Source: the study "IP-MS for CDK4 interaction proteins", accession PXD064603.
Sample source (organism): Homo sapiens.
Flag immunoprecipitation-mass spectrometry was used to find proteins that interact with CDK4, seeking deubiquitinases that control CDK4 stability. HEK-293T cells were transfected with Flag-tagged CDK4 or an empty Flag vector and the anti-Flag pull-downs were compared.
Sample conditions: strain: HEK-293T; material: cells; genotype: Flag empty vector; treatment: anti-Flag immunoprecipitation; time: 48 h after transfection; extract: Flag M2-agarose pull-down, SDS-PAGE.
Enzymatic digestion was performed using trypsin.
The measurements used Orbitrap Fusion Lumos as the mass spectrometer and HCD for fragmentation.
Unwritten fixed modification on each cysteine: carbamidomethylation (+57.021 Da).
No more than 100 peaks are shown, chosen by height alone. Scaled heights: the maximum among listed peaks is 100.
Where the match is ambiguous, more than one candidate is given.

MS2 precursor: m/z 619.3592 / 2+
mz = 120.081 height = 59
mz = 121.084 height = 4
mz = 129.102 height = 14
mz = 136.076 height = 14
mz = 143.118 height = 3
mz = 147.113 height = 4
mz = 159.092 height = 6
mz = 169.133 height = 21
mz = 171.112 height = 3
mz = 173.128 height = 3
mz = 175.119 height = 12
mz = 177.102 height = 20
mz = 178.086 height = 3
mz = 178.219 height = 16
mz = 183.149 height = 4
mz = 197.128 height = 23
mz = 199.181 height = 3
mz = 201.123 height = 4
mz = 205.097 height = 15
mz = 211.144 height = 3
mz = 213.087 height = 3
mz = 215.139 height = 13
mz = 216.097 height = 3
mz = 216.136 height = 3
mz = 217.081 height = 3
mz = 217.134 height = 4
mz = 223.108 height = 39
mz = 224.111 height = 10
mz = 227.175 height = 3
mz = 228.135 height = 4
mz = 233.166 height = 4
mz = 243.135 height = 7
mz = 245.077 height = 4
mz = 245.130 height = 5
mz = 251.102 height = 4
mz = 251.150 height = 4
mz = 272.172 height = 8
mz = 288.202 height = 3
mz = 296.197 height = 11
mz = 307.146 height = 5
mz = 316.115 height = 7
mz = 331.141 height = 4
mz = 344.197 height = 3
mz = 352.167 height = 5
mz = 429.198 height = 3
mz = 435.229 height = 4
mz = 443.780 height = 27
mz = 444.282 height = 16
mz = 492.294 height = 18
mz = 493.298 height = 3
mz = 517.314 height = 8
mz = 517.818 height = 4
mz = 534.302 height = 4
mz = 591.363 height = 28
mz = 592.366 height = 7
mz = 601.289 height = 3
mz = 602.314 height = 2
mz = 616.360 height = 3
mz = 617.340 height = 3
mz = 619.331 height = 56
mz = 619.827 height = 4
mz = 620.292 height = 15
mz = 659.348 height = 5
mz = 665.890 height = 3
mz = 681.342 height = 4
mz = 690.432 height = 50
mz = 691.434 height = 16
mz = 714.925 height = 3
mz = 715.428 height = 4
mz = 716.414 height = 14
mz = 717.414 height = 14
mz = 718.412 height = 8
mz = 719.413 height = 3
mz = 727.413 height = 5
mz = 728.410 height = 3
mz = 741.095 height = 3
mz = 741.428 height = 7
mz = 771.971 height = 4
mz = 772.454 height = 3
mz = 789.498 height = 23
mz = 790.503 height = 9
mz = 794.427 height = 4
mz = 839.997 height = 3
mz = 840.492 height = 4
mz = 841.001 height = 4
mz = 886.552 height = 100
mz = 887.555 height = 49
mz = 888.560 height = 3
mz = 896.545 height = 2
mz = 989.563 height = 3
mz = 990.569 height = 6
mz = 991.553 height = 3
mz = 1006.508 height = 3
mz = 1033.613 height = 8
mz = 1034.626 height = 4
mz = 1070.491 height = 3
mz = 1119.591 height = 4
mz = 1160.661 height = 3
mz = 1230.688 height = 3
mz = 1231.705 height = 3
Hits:
  GFFPVVVGFIR 0.99
Modified residues: none; Calculated monoisotopic mass: 1236.7019 Da; Precursor mass error: +1.6 ppm; Share of listed intensity explained: 56%; Backbone bonds with an ion: 8 of 10; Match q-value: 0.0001; Stretches of unproven order: G1-F2, G8-F9
Assignments:
  886.552 y8
  120.081 Imm-F
  690.432 y6
  887.555 y8 isotope
  591.363 y5
  443.780 y8++
  197.128 PV internal
  789.498 y7
  169.133 PV-CO internal
  177.102 a2
  492.294 y4
  444.282 y8++ isotope
  691.434 y6 isotope
  205.097 b2
  175.119 y1
  296.197 PVV internal
  790.503 y7 isotope
  1033.613 y9
  517.314 y9++
  592.366 y5 isotope
  245.130 FP internal
  352.167 b3
  217.134 FP-CO internal
  517.818 y9++ isotope
  121.084 Imm-F isotope
  493.298 y4 isotope
  344.197 FPV internal
  288.202 y2
  888.560 y8 2nd isotope